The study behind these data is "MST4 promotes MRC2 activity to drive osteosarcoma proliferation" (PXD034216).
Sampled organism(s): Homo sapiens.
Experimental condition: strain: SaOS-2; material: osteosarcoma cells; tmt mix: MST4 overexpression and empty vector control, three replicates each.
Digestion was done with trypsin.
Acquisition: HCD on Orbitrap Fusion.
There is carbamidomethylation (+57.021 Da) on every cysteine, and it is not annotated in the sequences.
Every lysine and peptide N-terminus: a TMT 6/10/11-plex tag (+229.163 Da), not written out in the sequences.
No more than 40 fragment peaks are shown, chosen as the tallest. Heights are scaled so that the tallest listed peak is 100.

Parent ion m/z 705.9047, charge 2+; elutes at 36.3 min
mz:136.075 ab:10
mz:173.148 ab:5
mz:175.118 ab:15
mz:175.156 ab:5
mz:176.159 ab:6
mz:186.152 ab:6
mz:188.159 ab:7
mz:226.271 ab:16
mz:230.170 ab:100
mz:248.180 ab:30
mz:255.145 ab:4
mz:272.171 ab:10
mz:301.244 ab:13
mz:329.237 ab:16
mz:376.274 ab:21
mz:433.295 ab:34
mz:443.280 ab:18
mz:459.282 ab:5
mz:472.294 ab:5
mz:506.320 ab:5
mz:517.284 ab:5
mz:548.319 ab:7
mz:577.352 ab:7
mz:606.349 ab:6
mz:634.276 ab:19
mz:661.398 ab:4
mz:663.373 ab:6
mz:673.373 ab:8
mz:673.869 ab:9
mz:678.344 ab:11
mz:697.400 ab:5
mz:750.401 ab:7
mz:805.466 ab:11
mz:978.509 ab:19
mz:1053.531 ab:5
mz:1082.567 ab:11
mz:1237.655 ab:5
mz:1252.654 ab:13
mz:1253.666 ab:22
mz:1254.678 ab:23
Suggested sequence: VNYGSLDGK, probability 99%
PTMs: only the fixed ones; Formula: C57[13C]8H105N13[15N]2O19; Species: Homo sapiens; Residues the ladder does not order: none
Explained peaks:
imm(Y) 136.08
whole tag 230.17
a1 301.24
b1 329.24
y1 376.27
y2 433.30
b2 443.28
y3 548.32
b3 606.35
y4 661.40
b4 663.37
precursor-NH3(2+) 697.40
b5 750.40
y6 805.47
b7 978.51
y8 1082.57